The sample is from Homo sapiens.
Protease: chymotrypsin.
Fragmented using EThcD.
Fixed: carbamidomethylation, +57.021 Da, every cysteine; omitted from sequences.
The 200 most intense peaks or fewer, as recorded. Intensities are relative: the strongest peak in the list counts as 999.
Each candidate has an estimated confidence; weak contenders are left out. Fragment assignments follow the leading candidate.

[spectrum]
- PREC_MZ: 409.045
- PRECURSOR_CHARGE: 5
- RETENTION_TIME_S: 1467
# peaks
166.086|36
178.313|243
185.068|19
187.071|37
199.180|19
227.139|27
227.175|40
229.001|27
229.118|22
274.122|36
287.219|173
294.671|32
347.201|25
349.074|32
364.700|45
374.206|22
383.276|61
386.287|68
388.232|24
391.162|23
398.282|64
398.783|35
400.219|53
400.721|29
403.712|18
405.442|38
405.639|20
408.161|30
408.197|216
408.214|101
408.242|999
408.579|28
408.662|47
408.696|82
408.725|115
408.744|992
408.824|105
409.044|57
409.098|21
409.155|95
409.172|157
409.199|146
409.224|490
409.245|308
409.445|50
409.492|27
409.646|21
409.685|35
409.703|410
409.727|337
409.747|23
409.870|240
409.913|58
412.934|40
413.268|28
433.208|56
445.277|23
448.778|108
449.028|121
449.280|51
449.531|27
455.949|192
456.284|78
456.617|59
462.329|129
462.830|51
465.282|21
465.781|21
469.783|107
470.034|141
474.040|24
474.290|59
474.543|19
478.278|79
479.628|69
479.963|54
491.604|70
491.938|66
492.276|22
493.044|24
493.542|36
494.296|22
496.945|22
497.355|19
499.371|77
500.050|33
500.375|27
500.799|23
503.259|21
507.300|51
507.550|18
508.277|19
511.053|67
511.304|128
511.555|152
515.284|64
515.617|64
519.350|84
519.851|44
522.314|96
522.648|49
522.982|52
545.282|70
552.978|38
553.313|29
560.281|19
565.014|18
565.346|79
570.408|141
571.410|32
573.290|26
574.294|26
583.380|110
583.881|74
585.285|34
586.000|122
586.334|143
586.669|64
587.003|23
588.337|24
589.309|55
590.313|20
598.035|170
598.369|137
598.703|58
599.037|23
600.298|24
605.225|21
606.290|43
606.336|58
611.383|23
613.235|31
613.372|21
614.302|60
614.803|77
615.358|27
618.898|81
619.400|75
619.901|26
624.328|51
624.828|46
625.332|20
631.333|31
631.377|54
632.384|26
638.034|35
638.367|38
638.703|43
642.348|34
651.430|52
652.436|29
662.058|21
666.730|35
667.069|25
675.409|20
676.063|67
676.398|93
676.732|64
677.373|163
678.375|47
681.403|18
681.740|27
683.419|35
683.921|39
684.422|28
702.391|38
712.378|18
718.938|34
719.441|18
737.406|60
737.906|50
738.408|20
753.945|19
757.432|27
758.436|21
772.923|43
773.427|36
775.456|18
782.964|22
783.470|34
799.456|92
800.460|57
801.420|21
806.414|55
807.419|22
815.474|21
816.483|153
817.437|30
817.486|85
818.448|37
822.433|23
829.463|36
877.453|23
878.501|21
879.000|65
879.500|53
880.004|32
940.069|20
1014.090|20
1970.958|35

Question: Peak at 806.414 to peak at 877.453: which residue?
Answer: The peaks are 71.039 apart, matching alanine (A) with residue mass 71.037.

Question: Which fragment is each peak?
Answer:
166.086: y1 +F
494.296: y4 +KVT
347.201: y6^2+ +AQ
822.433: y7 +E
478.278: z4
606.336: z5 +Q
806.414: z7 +EA
403.712: z7^2+
877.453: z8 +A
560.281: z10^2+ +NQ
624.328: z11^2+ +K
491.604: z13^3+ +KP
515.284: z14^3+ +A
552.978: z15^3+ +I
878.501: z16^2+ +V
586.000: z16^3+
638.034: z17^3+ +R
287.219: c2 +LR
386.287: c3 +V
570.408: c5 +IA
398.282: c7^2+ +KP
462.329: c8^2+ +K
519.350: c9^2+ +N
583.380: c10^2+ +Q
618.898: c11^2+ +A
412.934: c11^3+
683.419: c12^2+ +E
455.949: c12^3+
718.938: c13^2+ +A
479.628: c13^3+
782.964: c14^2+ +Q
522.314: c14^3+
565.014: c15^3+ +K
598.035: c16^3+ +V
807.419: z7+1
405.442: p-18^5+
405.639: p-17^5+
409.044: p^5+
511.053: p^4+
398.783: c7^2+ M+1
413.268: c11^3+ M+1
456.284: c12^3+ M+1
456.617: c12^3+ M+2
462.830: c8^2+ M+1
479.963: c13^3+ M+1
491.938: z13^3+ M+1
492.276: z13^3+ M+2
511.304: p^4+ M+1
511.555: p^4+ M+2
515.617: z14^3+ M+1
519.851: c9^2+ M+1
522.648: c14^3+ M+1
522.982: c14^3+ M+2
553.313: z15^3+ M+1
571.410: c5 M+1
583.881: c10^2+ M+1
586.334: z16^3+ M+1
586.669: z16^3+ M+2
587.003: z16^3+ M+3
598.369: c16^3+ M+1
598.703: c16^3+ M+2
599.037: c16^3+ M+3
619.400: c11^2+ M+1
619.901: c11^2+ M+2
624.828: z11^2+ M+1
625.332: z11^2+ M+2
638.367: z17^3+ M+1
638.703: z17^3+ M+2
683.921: c12^2+ M+1
684.422: c12^2+ M+2
719.441: c13^2+ M+1
783.470: c14^2+ M+1

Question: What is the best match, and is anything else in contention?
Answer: LRVIAKPKNQAEAQKVTF
Probability correct: 0.99